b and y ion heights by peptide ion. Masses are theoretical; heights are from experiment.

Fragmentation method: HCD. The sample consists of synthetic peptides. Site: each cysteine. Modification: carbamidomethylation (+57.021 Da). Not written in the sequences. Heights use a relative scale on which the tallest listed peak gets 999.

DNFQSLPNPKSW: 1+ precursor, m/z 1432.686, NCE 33
230.077	160	b2
292.129	50	y2
377.146	160	b3
420.224	230	y3
505.204	100	b4
517.277	979	y4
592.236	180	b5
631.320	70	y5
705.320	70	b6
728.373	999	y6
802.373	10	b7
841.457	100	y7
916.416	10	b8
928.489	70	y8
1056.547	20	y9
1203.616	10	y10
1228.596	70	b11
1317.659	20	y11

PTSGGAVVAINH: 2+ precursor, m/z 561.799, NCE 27
156.077	619	y1
199.108	999	b2
270.120	659	y2
286.140	140	b3
343.161	80	b4
383.204	230	y3
400.183	40	b5
454.241	519	y4
462.749	20	y10++
471.220	220	b6
513.272	80	y11++
553.309	859	y5
570.288	340	b7
652.378	270	y6
669.357	190	b8
723.415	110	y7
740.394	180	b9
780.436	140	y8
837.458	280	y9
853.478	90	b10
924.490	979	y10
967.521	80	b11
1025.537	410	y11

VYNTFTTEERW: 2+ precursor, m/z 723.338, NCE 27
205.097	100	y1
263.139	430	b2
361.198	90	y2
377.182	190	b3
478.230	130	b4
484.727	10	y7++
490.241	160	y3
592.273	30	y9++
619.283	150	y4
621.293	20	b10++
625.298	40	b5
673.804	40	y10++
720.331	370	y5
821.379	999	y6
968.447	719	y7
1069.495	460	y8
1183.538	779	y9
1241.580	30	b10
1346.601	90	y10

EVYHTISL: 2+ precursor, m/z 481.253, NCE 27
110.071	20	H immonium
132.102	559	y1
219.134	999	y2
229.118	60	b2
415.706	10	b7++
529.241	60	b4
570.325	30	y5
630.288	160	b5
733.388	180	y6
743.372	140	b6
830.404	160	b7

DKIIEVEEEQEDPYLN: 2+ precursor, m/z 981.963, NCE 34
133.061	687	y1
244.129	412	b2
246.145	999	y2
357.213	549	b3
409.208	100	y3
470.297	462	b4
506.261	812	y4
599.340	387	b5
621.288	100	y5
671.822	25	b11++
698.408	549	b6
729.336	87	b12++
777.862	12	b13++
827.451	200	b7
956.494	137	b8
1085.536	137	b9
1213.595	87	b10
1342.637	62	b11
1457.664	150	b12

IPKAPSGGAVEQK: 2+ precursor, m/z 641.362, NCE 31
147.113	80	y1
211.144	110	b2
275.171	60	y2
339.239	160	b3
404.214	20	y3
410.276	390	b4
436.727	90	y9++
472.246	20	y10++
503.282	30	y4
504.280	20	b11++
536.293	250	y11++
584.820	959	y12++
631.341	20	y6
688.362	20	y7
775.394	50	y8
872.447	999	y9
878.509	30	b10
943.484	420	y10
1007.552	90	b11
1071.579	200	y11
1135.611	50	b12
1168.632	20	y12

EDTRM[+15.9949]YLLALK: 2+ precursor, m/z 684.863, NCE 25
147.113	160	y1
260.197	150	y2
331.234	100	y3
444.318	40	y4
463.208	30	b7++
519.750	90	b8++
555.268	130	b9++
562.828	999	y9++
611.810	20	b10++
620.342	50	y10++
812.324	10	b6
867.501	10	y7
925.408	50	b7
1038.492	80	b8
1109.530	190	b9
1222.614	120	b10

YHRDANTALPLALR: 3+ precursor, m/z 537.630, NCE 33
175.119	60	y1
285.192	240	y5++
301.130	20	b2
322.151	10	b5++
341.734	20	y6++
359.240	100	y3
379.172	80	b6++
429.696	270	b7++
465.215	250	b8++
472.324	120	y4
521.757	20	b9++
569.377	999	y5
643.295	20	b5
655.881	30	y12++
682.461	190	y6
724.410	20	y13++
753.498	60	y7
757.338	60	b6
854.546	20	y8
858.385	40	b7
929.422	200	b8
1042.506	60	b9